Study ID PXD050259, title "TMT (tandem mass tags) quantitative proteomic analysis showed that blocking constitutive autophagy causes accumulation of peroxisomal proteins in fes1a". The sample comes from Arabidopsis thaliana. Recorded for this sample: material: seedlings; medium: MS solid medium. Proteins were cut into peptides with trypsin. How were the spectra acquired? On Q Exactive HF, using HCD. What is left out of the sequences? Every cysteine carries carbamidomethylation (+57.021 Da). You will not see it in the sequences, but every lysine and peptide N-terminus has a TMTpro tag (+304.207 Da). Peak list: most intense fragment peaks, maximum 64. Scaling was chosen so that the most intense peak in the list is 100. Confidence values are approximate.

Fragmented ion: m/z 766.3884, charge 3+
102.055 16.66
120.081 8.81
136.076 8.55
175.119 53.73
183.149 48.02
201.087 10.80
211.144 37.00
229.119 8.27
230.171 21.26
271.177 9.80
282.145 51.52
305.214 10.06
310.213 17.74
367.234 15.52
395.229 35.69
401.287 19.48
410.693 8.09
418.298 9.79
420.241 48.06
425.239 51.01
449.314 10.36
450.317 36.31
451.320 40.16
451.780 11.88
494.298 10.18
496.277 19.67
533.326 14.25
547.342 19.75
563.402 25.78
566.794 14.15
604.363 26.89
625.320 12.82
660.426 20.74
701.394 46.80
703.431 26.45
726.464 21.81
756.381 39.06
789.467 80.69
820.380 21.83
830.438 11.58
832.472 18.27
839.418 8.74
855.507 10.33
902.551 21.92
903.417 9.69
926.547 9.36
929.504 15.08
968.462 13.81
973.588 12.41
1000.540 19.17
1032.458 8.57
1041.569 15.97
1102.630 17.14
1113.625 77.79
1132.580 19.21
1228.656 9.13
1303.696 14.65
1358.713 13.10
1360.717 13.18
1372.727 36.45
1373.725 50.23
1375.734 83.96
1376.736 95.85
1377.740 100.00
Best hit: LELELAEVEM[+15.9949]PGLM[+15.9949]ACR
How sure: firm, 99%
Monoisotopic mass: 2296.1438 Da
Intensity explained: 21%
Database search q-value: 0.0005
Order not fixed by the main ion series: V8-M10, P11-C16
Peak labels:
102.055 16.66 [immonium E]
120.081 8.81 [n/a]
136.076 8.55 [n/a]
175.119 53.73 [y1]
183.149 48.02 [n/a]
201.087 10.80 [n/a]
211.144 37.00 [n/a]
229.119 8.27 [n/a]
230.171 21.26 [n/a]
271.177 9.80 [n/a]
282.145 51.52 [n/a]
305.214 10.06 [intact tag]
310.213 17.74 [n/a]
367.234 15.52 [n/a]
395.229 35.69 [n/a]
401.287 19.48 [n/a]
410.693 8.09 [y7++]
418.298 9.79 [b1]
420.241 48.06 [n/a]
425.239 51.01 [n/a]
449.314 10.36 [n/a]
450.317 36.31 [n/a]
451.320 40.16 [n/a]
451.780 11.88 [n/a]
494.298 10.18 [n/a]
496.277 19.67 [n/a]
533.326 14.25 [n/a]
547.342 19.75 [b2]
563.402 25.78 [n/a]
566.794 14.15 [n/a]
604.363 26.89 [n/a]
625.320 12.82 [n/a]
660.426 20.74 [b3]
701.394 46.80 [n/a]
703.431 26.45 [n/a]
726.464 21.81 [n/a]
756.381 39.06 [y7-CH4SO]
789.467 80.69 [b4]
820.380 21.83 [y7]
830.438 11.58 [n/a]
832.472 18.27 [n/a]
839.418 8.74 [n/a]
855.507 10.33 [n/a]
902.551 21.92 [b5]
903.417 9.69 [y8-CH4SO]
926.547 9.36 [n/a]
929.504 15.08 [n/a]
968.462 13.81 [n/a]
973.588 12.41 [b6]
1000.540 19.17 [n/a]
1032.458 8.57 [y9-CH4SO]
1041.569 15.97 [n/a]
1102.630 17.14 [b7]
1113.625 77.79 [n/a]
1132.580 19.21 [n/a]
1228.656 9.13 [n/a]
1303.696 14.65 [n/a]
1358.713 13.10 [n/a]
1360.717 13.18 [n/a]
1372.727 36.45 [n/a]
1373.725 50.23 [n/a]
1375.734 83.96 [n/a]
1376.736 95.85 [n/a]
1377.740 100.00 [n/a]
Another precursor seems to contribute: DLAVEGNEIIR [z=2] - y3 = 401.287, b2 = 533.326, b3 = 604.363, y6 = 701.394, b4 = 703.431, y7 = 830.438, b5 = 832.472, y8 = 929.504, y9 = 1000.540, y10 = 1113.625, b8 = 1132.580